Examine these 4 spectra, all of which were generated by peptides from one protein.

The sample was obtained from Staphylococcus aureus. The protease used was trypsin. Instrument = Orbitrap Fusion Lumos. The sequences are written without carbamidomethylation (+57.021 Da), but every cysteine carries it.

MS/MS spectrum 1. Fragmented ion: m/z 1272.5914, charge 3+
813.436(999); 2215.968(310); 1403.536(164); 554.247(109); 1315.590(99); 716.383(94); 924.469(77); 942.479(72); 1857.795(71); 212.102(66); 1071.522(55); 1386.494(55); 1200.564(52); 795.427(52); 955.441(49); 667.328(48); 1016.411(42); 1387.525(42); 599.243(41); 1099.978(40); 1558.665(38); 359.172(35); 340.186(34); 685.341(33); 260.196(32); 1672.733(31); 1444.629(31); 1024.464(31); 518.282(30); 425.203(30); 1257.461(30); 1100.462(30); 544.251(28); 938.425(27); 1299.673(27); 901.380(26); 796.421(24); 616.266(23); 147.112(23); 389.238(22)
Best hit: ASQTNNPLESLFGGAIPNFGQNNEDEEEPPTEEIK
How sure: very high
Marked peaks:
147.11 → y1
260.20 → y2
389.24 → y3
518.28 → y4
716.38 → y6
813.44 → y7
942.48 → y8
1071.52 → y9
1200.56 → y10
1315.59 → y11
1444.63 → y12
1558.67 → y13
1672.73 → y14
1857.80 → y16
2215.97 → y19
616.27 → b6
955.44 → b9
795.43 → y7-H2O
924.47 → y8-H2O
1099.98 → y19-NH3++
599.24 → b6-NH3
938.43 → b9-NH3
1024.46 → b10-H2O
212.10 → int(NP)
340.19 → int(PLE)
359.17 → int(PNF)
425.20 → int(EPPT)
544.25 → int(PNFGQ)
554.25 → int(PPTEE)
667.33 → int(PPTEEI)

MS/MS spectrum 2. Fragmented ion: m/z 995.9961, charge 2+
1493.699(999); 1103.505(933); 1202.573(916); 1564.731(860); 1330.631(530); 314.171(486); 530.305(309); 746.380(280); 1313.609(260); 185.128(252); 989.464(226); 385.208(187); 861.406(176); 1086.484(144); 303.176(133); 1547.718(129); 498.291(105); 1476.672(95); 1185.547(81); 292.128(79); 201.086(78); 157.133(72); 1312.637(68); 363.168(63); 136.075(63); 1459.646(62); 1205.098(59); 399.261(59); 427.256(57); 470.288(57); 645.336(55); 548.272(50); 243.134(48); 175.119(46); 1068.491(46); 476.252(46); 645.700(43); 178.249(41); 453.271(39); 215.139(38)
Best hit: LAEIAYQVNQDTDNIGAR
How sure: very high
Marked peaks:
175.12 → y1
303.18 → y3
530.31 → y5
645.34 → y6
746.38 → y7
861.41 → y8
989.46 → y9
1103.51 → y10
1202.57 → y11
1330.63 → y12
1493.70 → y13
1564.73 → y14
185.13 → b2
314.17 → b3
427.26 → b4
498.29 → b5
1086.48 → y10-NH3
1185.55 → y11-NH3
1313.61 → y12-NH3
1476.67 → y13-NH3
1547.72 → y14-NH3
157.13 → a2
399.26 → a4
201.09 → int(AE)
215.14 → int(EI-CO)
243.13 → int(EI)
292.13 → int(YQ)
363.17 → int(AYQ)
385.21 → int(AEIA)
476.25 → int(IAYQ)
136.08 → immonium Y

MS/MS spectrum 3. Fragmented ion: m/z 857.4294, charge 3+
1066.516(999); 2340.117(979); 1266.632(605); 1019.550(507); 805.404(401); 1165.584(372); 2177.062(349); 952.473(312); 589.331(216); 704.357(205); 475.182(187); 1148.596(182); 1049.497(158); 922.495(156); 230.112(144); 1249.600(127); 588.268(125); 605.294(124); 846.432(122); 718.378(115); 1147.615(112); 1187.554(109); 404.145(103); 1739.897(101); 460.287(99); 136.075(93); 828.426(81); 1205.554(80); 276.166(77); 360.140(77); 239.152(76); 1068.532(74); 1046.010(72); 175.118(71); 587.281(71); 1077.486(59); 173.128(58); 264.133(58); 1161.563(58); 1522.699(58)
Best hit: QYEALLQTEEVTVNFTDEAITR
How sure: very high
Marked peaks:
175.12 → y1
276.17 → y2
460.29 → y4
589.33 → y5
704.36 → y6
805.40 → y7
952.47 → y8
1066.52 → y9
1165.58 → y10
1266.63 → y11
605.29 → b5
718.38 → b6
846.43 → b7
1049.50 → y9-NH3
1249.60 → y11-NH3
404.15 → b3-NH3
475.18 → b4-NH3
587.28 → b5-H2O
588.27 → b5-NH3
828.43 → b7-H2O
1187.55 → b10-H2O
264.13 → a2
230.11 → int(QT)
360.14 → int(TEE)
136.08 → immonium Y

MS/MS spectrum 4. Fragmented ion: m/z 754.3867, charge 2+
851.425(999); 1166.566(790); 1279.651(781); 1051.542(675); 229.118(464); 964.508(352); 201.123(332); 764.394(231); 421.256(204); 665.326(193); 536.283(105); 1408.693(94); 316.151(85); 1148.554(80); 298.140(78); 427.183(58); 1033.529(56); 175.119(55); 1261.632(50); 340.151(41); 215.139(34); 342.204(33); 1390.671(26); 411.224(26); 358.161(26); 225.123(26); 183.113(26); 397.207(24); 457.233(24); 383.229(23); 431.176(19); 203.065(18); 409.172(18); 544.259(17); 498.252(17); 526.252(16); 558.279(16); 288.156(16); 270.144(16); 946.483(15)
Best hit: VELDSLSVEDFVR
How sure: very high
Marked peaks:
175.12 → y1
421.26 → y3
536.28 → y4
665.33 → y5
764.39 → y6
851.43 → y7
964.51 → y8
1051.54 → y9
1166.57 → y10
1279.65 → y11
1408.69 → y12
229.12 → b2
342.20 → b3
457.23 → b4
544.26 → b5
1033.53 → y9-H2O
1148.55 → y10-H2O
1261.63 → y11-H2O
526.25 → b5-H2O
201.12 → a2
203.07 → int(DS)
270.14 → int(SLS-H2O)
288.16 → int(SLS)
298.14 → int(LDS-H2O)
316.15 → int(LDS)
340.15 → int(ELD-H2O)
358.16 → int(ELD)
431.18 → int(SVED)

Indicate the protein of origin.
ATP-dependent protease ATPase subunit HslU (hslU, P63796).

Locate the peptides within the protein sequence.
ASQTNNPLESLFGGAIPNFGQNNEDEEEPPTEEIK (147-181), VELDSLSVEDFVR (354-366), QYEALLQTEEVTVNFTDEAITR (378-399), LAEIAYQVNQDTDNIGAR (400-417).

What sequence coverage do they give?
They account for 88 of the protein's 467 residues (19%).